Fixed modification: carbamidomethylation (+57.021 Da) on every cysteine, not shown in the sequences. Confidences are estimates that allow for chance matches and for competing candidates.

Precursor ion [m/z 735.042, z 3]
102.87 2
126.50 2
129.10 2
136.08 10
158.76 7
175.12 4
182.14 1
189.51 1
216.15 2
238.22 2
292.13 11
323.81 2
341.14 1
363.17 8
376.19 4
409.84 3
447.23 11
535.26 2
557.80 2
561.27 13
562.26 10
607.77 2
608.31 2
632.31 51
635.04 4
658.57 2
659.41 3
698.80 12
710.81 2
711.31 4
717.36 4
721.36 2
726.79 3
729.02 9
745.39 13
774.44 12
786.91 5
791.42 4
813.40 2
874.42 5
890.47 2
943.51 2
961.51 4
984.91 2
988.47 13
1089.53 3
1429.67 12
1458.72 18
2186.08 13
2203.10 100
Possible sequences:
- KKVW(kyn)LDPNETNEIANANSR (confidence 80%)
Neutral mass: 2202.104 Da
Fragment annotation: b2²⁺ 129.10, y1 175.12, y3 376.19, y4 447.23, b9²⁺ 557.80, y5 561.27, b10²⁺ 608.31, y6 632.31, b5 659.41, b12-NH3²⁺ 721.36, y7 745.39, b6 774.44, b14-NH3²⁺ 813.40, y8 874.42, y9 988.47, y10 1089.53, y13 1429.67, b12 1458.72, precursor 2203.10

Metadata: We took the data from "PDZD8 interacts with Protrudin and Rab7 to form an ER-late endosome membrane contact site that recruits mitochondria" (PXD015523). This sample is of Homo sapiens origin. The study identifies interaction partners of the ER protein PDZD8 and of Protrudin (ZFYVE27) to characterise an ER–late endosome membrane contact site. Endogenous proteins were immunoprecipitated from crosslinked HCT116 cells with anti-PDZD8 or anti-Protrudin antibodies, or without antibody as control, in three biological replicates each, and analysed by label-free mass spectrometry. Conditions of this sample: strain: HCT116; material: cells; treatment: DSP crosslinking; extract: immunoprecipitation, on-bead tryptic digest. Cleavage enzyme: trypsin. Instrument = Q Exactive Plus. Multiply charged fragments may be listed at their singly charged m/z, since the data were charge-deconvoluted.